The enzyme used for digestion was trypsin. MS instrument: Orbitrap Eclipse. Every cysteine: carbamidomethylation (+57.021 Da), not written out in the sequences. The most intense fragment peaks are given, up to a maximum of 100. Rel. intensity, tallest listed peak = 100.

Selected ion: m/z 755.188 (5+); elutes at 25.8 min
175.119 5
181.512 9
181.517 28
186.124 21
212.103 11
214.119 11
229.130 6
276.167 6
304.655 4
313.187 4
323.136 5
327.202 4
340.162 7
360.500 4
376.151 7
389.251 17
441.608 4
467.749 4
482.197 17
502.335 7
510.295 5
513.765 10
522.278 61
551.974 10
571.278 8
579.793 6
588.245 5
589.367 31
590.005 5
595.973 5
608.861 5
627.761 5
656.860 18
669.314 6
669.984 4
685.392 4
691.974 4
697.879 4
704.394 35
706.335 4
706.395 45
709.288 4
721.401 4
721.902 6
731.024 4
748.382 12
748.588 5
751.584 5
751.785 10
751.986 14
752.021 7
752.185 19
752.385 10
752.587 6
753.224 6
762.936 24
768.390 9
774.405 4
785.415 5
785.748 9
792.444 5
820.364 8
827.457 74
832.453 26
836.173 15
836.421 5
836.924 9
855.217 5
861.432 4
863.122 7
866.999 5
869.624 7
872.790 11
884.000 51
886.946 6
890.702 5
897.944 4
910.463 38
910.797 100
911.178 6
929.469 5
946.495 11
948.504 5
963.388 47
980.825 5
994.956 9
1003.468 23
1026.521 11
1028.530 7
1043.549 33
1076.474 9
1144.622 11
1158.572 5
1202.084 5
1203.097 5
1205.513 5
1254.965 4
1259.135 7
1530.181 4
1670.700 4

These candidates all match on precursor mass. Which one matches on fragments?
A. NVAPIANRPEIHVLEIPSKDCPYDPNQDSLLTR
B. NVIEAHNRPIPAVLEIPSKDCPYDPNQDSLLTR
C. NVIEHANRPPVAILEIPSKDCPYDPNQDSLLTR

B
The b and y ion matches total 24 for A, 27 for B and 25 for C.

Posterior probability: 99%
Marked peaks: b24(3+)+i at 910.797, b15(2+) at 827.457, y9(2+) at 522.278, b16(2+) at 884.000, b13(2+) at 706.395, b24(3+) at 910.463, y6 at 704.394, y9 at 1043.549, y5 at 589.367, y7 at 832.453, b14(2+) at 762.936, y17(2+) at 1003.468, a2 at 186.124, p-17(5+)+2i at 752.185, b12(2+) at 656.860, y3 at 389.251, p-17(5+)+i at 751.986, y9-17 at 1026.521, internal-PN at 212.103, b2 at 214.119, y8 at 946.495, b10 at 1144.622, y9-17(2+) at 513.765, p-17(5+)+3i at 752.385, p-17(5+) at 751.785, b15(3+) at 551.974, b21(3+)+i at 785.748, y17-17(2+) at 994.956, y10-17(2+) at 571.278, internal-PYD at 376.151, y4 at 502.335, internal-PNQ at 340.162, y2 at 276.167, y17(3+) at 669.314, y10(2+) at 579.793, internal-PSKDC at 588.245, b21(3+) at 785.415, b26(3+) at 980.825, y8-17 at 929.469, internal-PAVLE at 510.295, p-18(5+) at 751.584, y10 at 1158.572, y1 at 175.119, b8(2+) at 467.749, internal-PSK at 313.187, b13-17(2+) at 697.879, b3 at 327.202